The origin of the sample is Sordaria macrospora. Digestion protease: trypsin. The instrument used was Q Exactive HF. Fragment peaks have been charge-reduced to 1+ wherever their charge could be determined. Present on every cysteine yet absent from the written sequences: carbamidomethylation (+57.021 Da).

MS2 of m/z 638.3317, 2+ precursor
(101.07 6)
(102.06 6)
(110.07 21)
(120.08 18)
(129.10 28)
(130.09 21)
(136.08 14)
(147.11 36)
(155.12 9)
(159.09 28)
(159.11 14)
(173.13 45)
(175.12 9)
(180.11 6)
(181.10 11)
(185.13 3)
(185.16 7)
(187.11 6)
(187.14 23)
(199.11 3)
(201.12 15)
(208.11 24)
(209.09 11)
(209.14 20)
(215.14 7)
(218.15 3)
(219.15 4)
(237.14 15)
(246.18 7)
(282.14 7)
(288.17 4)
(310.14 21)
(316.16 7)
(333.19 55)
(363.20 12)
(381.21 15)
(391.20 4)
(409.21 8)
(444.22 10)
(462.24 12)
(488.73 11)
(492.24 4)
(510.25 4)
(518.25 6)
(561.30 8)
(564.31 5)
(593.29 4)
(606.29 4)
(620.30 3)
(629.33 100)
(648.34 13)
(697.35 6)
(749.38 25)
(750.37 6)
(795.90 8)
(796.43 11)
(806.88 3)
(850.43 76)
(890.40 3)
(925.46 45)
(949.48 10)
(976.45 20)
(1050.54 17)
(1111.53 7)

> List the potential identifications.
1) QPTVTTSVEWK (prob. 0.99)

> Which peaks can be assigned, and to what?
y1 at 147.11, y2 at 333.19, y3 at 462.24, y4 at 561.30, y5 at 648.34, y6 at 749.38, y7 at 850.43, y9 at 1050.54, y1-H2O at 129.10, y1-NH3 at 130.09, y2-NH3 at 316.16, y3-H2O at 444.22, b2-H2O at 208.11, b2-NH3 at 209.09, b3-NH3 at 310.14, b4-NH3 at 409.21, b5-NH3 at 510.25, b7-H2O at 697.35, b8-H2O at 796.43, b9-H2O at 925.46, b10-H2O at 1111.53, a1 at 101.07, p-H2O 2+ at 629.33, int(SV-CO) at 159.11, int(TV-CO) at 173.13, int(PT-H2O) at 181.10, int(SV) at 187.11, int(PT) at 199.11, int(TV) at 201.12, imm(E) at 102.06, imm(W) at 159.09

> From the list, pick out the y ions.
y1, y2, y3, y4, y5, y6, y7 and y9.

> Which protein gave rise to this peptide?
MARVEL domain-containing protein (SMACR_07127, A0A8S8ZWL3), residues 8 to 18.

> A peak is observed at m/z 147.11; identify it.
Assignment for m/z 147.11: y1, i.e. the last residue (K), charge 1+.